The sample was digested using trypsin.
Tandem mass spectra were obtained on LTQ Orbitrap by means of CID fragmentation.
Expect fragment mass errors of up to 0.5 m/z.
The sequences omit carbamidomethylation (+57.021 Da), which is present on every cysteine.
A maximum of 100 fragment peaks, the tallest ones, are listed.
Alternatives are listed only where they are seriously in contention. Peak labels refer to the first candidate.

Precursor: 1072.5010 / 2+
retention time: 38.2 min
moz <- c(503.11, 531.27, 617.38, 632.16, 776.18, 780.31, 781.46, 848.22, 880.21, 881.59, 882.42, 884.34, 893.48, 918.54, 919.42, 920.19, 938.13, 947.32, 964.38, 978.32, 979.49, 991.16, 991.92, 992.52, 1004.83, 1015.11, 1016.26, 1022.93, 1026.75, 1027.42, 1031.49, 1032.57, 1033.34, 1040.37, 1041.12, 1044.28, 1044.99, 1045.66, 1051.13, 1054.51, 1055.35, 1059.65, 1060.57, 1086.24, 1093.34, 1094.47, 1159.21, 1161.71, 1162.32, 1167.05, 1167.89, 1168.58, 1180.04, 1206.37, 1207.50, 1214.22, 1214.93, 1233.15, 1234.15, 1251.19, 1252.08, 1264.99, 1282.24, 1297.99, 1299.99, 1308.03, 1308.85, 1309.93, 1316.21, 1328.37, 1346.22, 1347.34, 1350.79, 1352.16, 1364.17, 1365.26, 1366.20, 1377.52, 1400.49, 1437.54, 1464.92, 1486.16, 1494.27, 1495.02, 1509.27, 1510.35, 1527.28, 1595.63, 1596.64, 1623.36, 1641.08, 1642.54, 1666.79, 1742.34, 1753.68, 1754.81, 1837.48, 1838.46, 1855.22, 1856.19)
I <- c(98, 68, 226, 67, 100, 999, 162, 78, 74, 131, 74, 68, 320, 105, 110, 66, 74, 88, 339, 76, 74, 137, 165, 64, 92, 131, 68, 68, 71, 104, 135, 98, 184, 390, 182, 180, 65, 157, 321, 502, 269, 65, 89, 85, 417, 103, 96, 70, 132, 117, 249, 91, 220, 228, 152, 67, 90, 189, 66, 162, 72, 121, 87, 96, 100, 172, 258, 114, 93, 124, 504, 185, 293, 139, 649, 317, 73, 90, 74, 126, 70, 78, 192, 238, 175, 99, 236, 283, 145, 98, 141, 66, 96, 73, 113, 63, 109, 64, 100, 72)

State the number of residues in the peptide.
Length: 20 residues.

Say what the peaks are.
y4+ (503.11), y5+ (617.38), y6+ (780.31), y7+ (893.48), y8+ (964.38), y9+ (1093.34), y10+ (1206.37), y13+ (1437.54), y15+ (1595.63), y16+ (1666.79), y17+ (1753.68), b10+ (938.13), b11+ (1051.13), b13+ (1251.19), b14+ (1364.17), b15+ (1527.28), y8-NH3+ (947.32), b6-H2O+ (632.16), b8-H2O+ (776.18), b11-H2O+ (1033.34), b12-H2O+ (1162.32), y6+ isotope (781.46), y9+ isotope (1094.47), y10+ isotope (1207.50), b13+ isotope (1252.08), b14+ isotope (1365.26), y15+ isotope (1596.64), y17+ isotope (1754.81)

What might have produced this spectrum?
M[Oxidation]QDSATGSGSIEAIYNTINR - 99%

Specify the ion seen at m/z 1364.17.
The peak at m/z 1364.17 is assigned to b14+, which represents the first 14 residues (MQDSATGSGSIEAI), charge 1+.

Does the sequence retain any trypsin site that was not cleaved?
Missed cleavages: none.

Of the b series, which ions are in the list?
b10, b11, b13, b14 and b15.

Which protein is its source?
2-isopropylmalate synthase (leuA, A0A2T5IAV5), residues 424 to 443.